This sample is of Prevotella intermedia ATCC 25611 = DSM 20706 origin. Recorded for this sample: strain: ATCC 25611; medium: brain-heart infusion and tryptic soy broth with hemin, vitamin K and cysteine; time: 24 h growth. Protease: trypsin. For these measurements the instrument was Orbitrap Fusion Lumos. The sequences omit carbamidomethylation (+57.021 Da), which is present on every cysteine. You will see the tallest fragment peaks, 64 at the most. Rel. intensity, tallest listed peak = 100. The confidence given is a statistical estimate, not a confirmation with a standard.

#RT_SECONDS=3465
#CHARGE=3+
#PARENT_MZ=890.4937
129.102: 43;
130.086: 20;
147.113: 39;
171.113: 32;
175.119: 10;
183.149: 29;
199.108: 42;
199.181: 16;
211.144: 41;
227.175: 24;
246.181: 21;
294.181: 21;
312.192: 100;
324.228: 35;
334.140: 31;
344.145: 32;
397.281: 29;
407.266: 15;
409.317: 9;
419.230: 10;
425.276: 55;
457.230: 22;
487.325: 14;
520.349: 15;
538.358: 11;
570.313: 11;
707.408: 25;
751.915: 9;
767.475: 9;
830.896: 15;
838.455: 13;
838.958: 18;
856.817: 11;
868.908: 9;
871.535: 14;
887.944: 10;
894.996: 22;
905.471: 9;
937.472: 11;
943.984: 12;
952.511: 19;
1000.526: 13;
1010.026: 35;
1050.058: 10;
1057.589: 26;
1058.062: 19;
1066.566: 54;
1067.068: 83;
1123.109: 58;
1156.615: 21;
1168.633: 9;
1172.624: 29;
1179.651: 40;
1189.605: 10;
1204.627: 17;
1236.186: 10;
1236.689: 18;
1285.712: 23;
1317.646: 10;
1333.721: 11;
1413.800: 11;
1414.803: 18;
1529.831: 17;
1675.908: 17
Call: TPLLLLDDIFDKLDADRVEQIVK
Chance of being right: 99%
Mods: none
Chemical formula: C121H201N29O38
Theoretical neutral mass: 2668.4687 Da
Precursor error: -3.5 ppm
Explained intensity: 80%
From protein: DNA replication and repair protein RecF (recF, A0A0S3UIG7)
Precursor neutral mass: 2668.459 Da
What each peak is:
y1	147.113
y2	246.181
y4	487.325
y7	871.535
y10	1172.624
y11	1285.712
y12	1413.800
y12^2	707.408
y14	1675.908
y14^2	838.455
y15^2	894.996
y16^2	952.511
y17^2	1010.026
y18^2	1066.566
y19^2	1123.109
y20^2	1179.651
y21^2	1236.186
y22^3	856.817
b2	199.108
b3	312.192
b4	425.276
b5	538.358
y1-H2O	129.102
y1-NH3	130.086
y18-NH3^2	1058.062
b3-H2O	294.181
b4-H2O	407.266
b5-H2O	520.349
a2	171.113
a4	397.281
internal-PL-CO	183.149
internal-LL-CO	199.181
internal-PL	211.144
internal-LL	227.175
internal-PLL	324.228
internal-LDD	344.145
internal-LLDD	457.230
y14^2 13C	838.958
y18^2 13C	1067.068
y21^2 13C	1236.689
y12 13C	1414.803
Probably mixed in: FEGIKDALDSIMQAIK/2 at m/z 889.97, with b3 334.140, y8 905.471, b11 1189.605, y11 1204.627